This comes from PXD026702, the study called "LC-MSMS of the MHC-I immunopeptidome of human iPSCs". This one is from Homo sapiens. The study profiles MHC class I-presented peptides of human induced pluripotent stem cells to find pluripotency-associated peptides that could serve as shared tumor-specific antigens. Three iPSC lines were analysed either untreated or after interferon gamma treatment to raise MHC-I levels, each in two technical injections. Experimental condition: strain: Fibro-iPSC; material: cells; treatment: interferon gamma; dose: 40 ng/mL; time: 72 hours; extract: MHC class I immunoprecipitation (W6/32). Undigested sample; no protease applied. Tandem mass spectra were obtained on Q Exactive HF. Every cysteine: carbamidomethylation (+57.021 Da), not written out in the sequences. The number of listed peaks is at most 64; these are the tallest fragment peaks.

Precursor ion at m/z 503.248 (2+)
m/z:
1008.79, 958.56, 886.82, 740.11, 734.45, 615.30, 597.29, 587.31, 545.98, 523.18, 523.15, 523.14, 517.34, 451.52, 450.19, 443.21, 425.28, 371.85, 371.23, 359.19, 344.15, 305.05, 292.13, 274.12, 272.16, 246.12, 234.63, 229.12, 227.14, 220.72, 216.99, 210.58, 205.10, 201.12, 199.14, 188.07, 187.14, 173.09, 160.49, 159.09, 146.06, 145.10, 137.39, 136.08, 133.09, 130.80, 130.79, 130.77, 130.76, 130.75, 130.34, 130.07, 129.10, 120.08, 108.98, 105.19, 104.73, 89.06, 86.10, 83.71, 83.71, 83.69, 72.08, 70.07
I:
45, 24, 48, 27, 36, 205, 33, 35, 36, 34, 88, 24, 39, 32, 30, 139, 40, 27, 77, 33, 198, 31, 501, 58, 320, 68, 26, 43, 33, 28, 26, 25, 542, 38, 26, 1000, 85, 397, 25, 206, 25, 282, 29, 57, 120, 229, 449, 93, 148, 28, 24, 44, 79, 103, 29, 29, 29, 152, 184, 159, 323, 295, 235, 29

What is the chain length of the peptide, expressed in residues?
9 amino acid residues.

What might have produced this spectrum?
#1 TAVVEDVSW (almost certain, 99%)

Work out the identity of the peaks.
imm. V 72.08, a_2 145.10, imm. W 159.09, b_2 173.09, y_1 205.10, b_3 272.16, y_2-H2O 274.12, y_2 292.13, internal VED 344.15, b_4 371.23, internal VVED 443.21, b_6-H2O 597.29, b_6 615.30

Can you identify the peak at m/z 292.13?
m/z 292.13 is due to y_2, that is, the last 2 residues (SW), charge 1+.

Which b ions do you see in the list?
b2, b3, b4 and b6.

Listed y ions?
y1 and y2.